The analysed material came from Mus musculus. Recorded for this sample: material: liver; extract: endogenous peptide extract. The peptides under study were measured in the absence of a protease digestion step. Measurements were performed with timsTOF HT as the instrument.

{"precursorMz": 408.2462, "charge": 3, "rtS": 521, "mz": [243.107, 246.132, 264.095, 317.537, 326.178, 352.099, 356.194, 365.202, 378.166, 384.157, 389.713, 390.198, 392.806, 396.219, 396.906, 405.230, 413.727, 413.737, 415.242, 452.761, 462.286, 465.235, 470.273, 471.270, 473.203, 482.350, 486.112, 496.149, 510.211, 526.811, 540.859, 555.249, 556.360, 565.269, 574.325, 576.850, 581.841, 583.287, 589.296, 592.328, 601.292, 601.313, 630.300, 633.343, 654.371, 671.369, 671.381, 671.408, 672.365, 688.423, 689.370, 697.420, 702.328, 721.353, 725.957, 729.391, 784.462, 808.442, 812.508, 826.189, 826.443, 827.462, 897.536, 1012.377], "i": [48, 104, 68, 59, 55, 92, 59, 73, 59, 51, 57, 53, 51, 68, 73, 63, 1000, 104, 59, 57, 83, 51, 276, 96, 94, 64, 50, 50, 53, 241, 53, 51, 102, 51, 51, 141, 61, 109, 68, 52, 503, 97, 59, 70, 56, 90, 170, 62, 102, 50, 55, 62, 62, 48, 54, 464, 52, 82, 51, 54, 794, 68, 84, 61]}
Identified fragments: 243.11 y2, 356.19 y6-H2O^2, 365.20 y6^2, 413.73 y7^2, 470.27 y8^2, 473.20 y4, 526.81 y9^2, 583.29 y5-H2O, 601.29 y5, 729.39 y6, 808.44 y7-H2O, 826.44 y7
Hits:
1) AVLLPKKTESH [very strong, 99%]
Molecular formula: C55H95N15O16
Error: +7.1 ppm
Share of listed intensity explained: 51%
Backbone bonds with an ion: 7 of 10
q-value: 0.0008
Observed mass: 1221.717 Da
Residues whose order the peaks leave open: A1-V2, T8-E9, S10-H11